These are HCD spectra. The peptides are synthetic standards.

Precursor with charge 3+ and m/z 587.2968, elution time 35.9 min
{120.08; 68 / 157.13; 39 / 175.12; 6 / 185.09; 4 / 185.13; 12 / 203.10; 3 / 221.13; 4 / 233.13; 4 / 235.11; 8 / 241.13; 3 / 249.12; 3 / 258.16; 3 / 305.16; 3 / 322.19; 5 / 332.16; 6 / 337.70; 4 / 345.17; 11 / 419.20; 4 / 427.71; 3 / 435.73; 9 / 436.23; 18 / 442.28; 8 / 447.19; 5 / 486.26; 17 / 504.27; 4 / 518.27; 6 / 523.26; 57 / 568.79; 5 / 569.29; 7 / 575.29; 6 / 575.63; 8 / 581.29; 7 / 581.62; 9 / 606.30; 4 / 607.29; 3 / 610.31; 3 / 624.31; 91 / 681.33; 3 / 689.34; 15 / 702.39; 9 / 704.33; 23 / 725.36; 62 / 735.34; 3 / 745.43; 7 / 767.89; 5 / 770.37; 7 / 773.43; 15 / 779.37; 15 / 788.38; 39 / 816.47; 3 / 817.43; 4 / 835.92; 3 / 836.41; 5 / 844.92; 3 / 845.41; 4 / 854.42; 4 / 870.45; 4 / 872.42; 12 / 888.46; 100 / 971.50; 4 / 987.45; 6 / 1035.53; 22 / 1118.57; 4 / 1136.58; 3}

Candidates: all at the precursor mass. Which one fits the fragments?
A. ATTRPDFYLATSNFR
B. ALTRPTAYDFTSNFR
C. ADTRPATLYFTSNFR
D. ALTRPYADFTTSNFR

Best fit: D

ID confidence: 0.99
Peak identities: 120.08 = F immonium, 157.13 = a2, 175.12 = y1, 185.09 = int TT-H2O, 185.13 = b2, 203.10 = int TT, 221.13 = int FT-CO, 235.11 = int YA, 249.12 = int FT, 258.16 = int TR, 305.16 = y2-NH3, 322.19 = y2, 332.16 = int PYA, 419.20 = y3-NH3, 427.71 = y7-H2O 2+, 435.73 = b8-H2O 2+, 436.23 = y3, 442.28 = b4, 447.19 = int PYAD, 518.27 = b9 2+, 523.26 = y4, 568.79 = b10 2+, 569.29 = b10 2+ M+1, 581.29 = p-H2O 3+, 581.62 = p-NH3 3+, 606.30 = y5-H2O, 607.29 = y5-NH3, 610.31 = b11-H2O 2+, 624.31 = y5, 702.39 = b6, 725.36 = y6, 745.43 = a7, 773.43 = b7, 779.37 = y13-H2O 2+, 788.38 = y13 2+, 835.92 = y14-H2O 2+, 836.41 = y14-NH3 2+, 844.92 = y14 2+, 845.41 = y14 2+ M+1, 854.42 = y7-H2O, 870.45 = b8-H2O, 872.42 = y7, 888.46 = b8, 987.45 = y8, 1035.53 = b9, 1118.57 = b10-H2O, 1136.58 = b10